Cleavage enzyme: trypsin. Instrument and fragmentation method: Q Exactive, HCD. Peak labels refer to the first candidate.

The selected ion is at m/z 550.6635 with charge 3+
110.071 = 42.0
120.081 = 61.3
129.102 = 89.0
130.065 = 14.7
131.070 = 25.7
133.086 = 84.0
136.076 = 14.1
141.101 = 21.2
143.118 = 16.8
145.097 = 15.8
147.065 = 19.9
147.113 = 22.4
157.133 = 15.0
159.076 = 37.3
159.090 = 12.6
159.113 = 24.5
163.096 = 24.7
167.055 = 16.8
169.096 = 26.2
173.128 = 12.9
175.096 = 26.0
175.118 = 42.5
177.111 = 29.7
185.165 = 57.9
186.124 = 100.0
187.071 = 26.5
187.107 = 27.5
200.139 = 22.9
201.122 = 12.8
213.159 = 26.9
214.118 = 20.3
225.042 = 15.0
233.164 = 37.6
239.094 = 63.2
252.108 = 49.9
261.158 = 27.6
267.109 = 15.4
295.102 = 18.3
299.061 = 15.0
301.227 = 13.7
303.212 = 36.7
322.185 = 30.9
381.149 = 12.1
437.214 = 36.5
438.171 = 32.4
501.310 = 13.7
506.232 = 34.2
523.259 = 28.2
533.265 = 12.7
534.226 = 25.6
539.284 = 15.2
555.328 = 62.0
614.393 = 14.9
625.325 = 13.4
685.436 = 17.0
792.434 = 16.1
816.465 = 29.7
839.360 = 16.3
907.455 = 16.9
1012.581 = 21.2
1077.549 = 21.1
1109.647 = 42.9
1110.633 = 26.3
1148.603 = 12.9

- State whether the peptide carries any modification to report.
  No, none.

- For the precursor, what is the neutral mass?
  The expression (m/z − 1.00728) × 3 evaluates to 1648.969 Da.

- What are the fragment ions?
  175.118 [y1] | 501.310 [y4] | 614.393 [y5] | 685.436 [y6] | 816.465 [y7] | 1012.581 [y9] | 1109.647 [y10] | 555.328 [y10++] | 213.159 [b2] | 185.165 [a2]

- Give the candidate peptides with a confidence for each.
  VLEAKPPVMALNIVR - 99%